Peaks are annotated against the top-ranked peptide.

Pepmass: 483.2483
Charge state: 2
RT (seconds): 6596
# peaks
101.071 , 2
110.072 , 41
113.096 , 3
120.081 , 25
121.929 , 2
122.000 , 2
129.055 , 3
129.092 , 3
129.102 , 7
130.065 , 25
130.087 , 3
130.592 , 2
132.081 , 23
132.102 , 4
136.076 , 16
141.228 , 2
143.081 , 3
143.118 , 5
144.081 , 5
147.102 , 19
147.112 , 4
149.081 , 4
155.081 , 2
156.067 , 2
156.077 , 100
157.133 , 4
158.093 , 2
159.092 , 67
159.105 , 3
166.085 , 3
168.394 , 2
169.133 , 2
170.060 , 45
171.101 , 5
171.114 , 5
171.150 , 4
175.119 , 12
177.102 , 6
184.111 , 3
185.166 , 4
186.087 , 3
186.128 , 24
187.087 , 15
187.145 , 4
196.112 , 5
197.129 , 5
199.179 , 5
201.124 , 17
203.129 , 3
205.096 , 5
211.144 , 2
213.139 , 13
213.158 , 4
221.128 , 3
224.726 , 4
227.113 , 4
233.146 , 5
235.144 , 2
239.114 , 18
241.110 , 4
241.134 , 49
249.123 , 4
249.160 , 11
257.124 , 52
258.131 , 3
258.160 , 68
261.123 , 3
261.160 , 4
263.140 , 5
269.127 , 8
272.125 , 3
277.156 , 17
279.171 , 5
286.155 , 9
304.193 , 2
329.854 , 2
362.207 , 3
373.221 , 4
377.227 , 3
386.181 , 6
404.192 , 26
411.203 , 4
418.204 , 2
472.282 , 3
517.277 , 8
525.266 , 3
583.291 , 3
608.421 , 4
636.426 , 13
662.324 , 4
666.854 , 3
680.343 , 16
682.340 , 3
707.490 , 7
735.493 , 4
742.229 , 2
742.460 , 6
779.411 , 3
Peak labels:
imm. H: 110.072
imm. F: 120.081
imm. Y: 136.076
y1: 156.077
imm. W: 159.092
FT-CO internal: 221.128
VY-CO internal: 235.144
y2-H2O: 239.114
FT internal: 249.123
YL-CO internal: 249.160
y2: 257.124
a2: 258.160
LF internal: 261.160
VY internal: 263.140
YL internal: 277.156
b2: 286.155
LFT internal: 362.207
y3-H2O: 386.181
y3: 404.192
y4: 517.277
YLFT internal: 525.266
y5-H2O: 662.324
y5: 680.343
y6: 779.411
Putative peptide: WVYLFTH
Confidence: very high
Close rivals: -
Modified residues: none | Formula: C50H64N10O10 | Monoisotopic mass: 964.4807 Da | Intensity explained: 51% | Bond coverage: 6 of 6 | Cleavage: one end was not made by the enzyme | Order taken from the database: none

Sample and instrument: Organism: Chlamydomonas reinhardtii. Conditions of this sample: strain: 21gr (CC-1690, mt+); genotype: wild type; material: cilia. Proteins were proteolysed with trypsin. Measured on Q Exactive HF (HCD).